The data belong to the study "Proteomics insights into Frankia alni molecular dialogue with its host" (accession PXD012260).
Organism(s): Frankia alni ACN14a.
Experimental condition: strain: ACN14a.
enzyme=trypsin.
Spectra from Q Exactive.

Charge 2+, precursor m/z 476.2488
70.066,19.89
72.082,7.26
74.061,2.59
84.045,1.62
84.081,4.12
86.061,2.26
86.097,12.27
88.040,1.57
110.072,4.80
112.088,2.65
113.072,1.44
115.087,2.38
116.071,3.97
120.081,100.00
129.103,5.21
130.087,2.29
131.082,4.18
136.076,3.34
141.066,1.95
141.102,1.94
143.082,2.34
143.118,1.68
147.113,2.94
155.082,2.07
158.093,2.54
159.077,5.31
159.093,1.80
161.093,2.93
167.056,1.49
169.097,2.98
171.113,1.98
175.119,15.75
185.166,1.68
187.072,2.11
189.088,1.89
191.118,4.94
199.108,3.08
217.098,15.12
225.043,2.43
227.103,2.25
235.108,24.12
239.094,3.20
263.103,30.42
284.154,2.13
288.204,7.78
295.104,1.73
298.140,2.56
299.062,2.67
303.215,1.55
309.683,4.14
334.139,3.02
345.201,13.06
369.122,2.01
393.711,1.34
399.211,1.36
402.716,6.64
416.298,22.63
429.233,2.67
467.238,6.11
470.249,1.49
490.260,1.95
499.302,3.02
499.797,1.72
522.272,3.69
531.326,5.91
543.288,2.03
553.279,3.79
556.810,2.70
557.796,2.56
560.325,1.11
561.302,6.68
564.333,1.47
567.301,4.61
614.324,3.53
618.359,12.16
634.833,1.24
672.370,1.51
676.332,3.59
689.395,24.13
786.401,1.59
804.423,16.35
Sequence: FDASDLRK (very strong, 99%)
Molecular formula: C41H66N12O14 | Theoretical neutral mass: 950.4821 Da | Precursor error: +0.9 ppm | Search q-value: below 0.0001 | Source protein: Pentapeptide repeat-containing protein (FRAAL2569, Q0RMN1) | Protein positions: 83-90 | Protein's organism: Frankia alni
Matched peaks: 147.113 y1, 303.215 y2, 416.298 y3, 531.326 y4, 618.359 y5, 309.683 y5^2+, 689.395 y6, 345.201 y6^2+, 804.423 y7, 402.716 y7^2+, 263.103 b2, 334.139 b3, 129.103 y1-H2O, 130.087 y1-NH3, 672.370 y6-NH3, 393.711 y7-H2O^2+, 235.108 a2, 131.082 internal AS-CO, 141.066 internal AS-H2O, 159.077 internal AS, 187.072 internal DA, 84.081 K-NH3 immonium, 86.097 L/I immonium, 88.040 D immonium, 112.088 R-NH3 immonium, 120.081 F immonium